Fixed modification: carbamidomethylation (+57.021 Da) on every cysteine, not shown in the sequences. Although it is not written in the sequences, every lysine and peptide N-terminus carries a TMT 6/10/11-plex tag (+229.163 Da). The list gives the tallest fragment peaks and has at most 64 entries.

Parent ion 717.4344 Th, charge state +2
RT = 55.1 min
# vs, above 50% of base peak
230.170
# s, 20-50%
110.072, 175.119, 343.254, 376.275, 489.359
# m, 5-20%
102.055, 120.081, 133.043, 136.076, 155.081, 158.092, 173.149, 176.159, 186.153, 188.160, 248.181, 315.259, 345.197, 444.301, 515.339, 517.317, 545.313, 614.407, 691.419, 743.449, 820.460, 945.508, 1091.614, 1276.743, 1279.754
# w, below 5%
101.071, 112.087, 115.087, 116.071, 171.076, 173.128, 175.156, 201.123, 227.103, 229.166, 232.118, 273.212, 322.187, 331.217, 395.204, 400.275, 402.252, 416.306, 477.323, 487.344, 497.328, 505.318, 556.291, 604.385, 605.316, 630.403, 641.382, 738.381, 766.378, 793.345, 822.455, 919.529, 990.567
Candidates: {"LTAVESDLK": "99%"}
Mods: only the fixed ones
Formula: C58[13C]8H114N12[15N]2O20
Theoretical neutral mass: 1432.8543 Da
Mass error: -0.0 ppm
Bond coverage: 8 of 8
Protein match: Collectin-12 (COLEC12, Q5KU26)
Protein positions: 83-91
Taxon: Homo sapiens
Observed mass: 1432.854 Da
Order taken from the database: none
Assigned peaks: 102.055 is immonium E; 230.170 is tag ion; 315.259 is a1+; 343.254 is b1+; 376.275 is y1+; 416.306 is a2+; 444.301 is b2+; 487.344 is a3+; 489.359 is y2+; 497.328 is b3-H2O+; 515.339 is b3+; 604.385 is y3+; 614.407 is b4+; 691.419 is y4+; 743.449 is b5+; 820.460 is y5+; 919.529 is y6+; 945.508 is b7+; 990.567 is y7+; 1091.614 is y8+

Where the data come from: The sample originates from Homo sapiens. Sample details: run type: fraction series; material: corneal stroma tissue (surgical lenticule); clinical group: myopia; tmt channels: low myopia (3 pools) and high myopia (3 pools); fraction: fraction 5. The enzyme used for digestion was trypsin. Fragmentation: HCD; instrument: Q Exactive.